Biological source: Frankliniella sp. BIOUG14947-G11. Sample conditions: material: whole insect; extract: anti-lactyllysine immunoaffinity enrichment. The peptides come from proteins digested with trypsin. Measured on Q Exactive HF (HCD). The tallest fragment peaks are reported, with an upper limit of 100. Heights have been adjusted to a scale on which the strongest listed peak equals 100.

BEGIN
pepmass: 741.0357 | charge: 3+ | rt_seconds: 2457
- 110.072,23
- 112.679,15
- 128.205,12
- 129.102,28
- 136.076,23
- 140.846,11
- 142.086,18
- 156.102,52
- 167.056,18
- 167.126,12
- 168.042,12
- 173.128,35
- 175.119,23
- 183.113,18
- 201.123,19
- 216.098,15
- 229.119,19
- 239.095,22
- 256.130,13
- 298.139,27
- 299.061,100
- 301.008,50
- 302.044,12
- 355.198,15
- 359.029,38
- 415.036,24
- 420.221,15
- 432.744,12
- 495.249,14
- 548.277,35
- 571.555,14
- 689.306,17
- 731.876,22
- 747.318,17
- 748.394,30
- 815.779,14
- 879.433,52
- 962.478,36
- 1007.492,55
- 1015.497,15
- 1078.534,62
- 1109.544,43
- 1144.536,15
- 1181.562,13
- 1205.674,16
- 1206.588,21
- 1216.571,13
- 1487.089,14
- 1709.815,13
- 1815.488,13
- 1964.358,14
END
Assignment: LDSSASQINVQAQMK(+72.02)QSSAR, 75%
What each peak is: 175.119 is y1 | 420.221 is y4 | 548.277 is y5 | 748.394 is y6 | 879.433 is y7 | 1007.492 is y8 | 1078.534 is y9 | 1206.588 is y10 | 229.119 is b2 | 689.306 is b7 | 1015.497 is b10 | 495.249 is y8-H2O++ | 298.139 is b3-H2O | 201.123 is a2